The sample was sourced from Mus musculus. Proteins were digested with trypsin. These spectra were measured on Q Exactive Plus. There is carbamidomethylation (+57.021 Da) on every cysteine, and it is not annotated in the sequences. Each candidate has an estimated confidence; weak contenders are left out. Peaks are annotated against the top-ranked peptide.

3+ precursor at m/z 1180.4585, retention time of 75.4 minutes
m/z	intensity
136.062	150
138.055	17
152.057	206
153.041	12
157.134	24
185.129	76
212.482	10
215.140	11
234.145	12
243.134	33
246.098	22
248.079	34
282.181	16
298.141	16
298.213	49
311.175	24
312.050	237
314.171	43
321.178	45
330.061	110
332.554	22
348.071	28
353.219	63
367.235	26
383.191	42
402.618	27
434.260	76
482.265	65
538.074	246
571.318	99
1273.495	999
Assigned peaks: {"234.145": "y2", "321.178": "y3", "434.260": "y4", "571.318": "y5", "185.129": "b2", "298.213": "b3", "157.134": "a2"}
Candidates, best first:
1) IALES(ph)VGQPEEQM(ox)ESGNCS(ph)GGDDDWTHLSSK	speculative
2) IALES(ph)VGQPEEQM(ox)ES(ph)GNCSGGDDDWTHLSSK	speculative
3) IALESVGQPEEQM(ox)ES(ph)GNCS(ph)GGDDDWTHLSSK	speculative
4) IALES(ph)VGQPEEQM(ox)ESGNCSGGDDDWT(ph)HLSSK	speculative
These differ only in where the modification sits.
Measured neutral mass: 3538.354 Da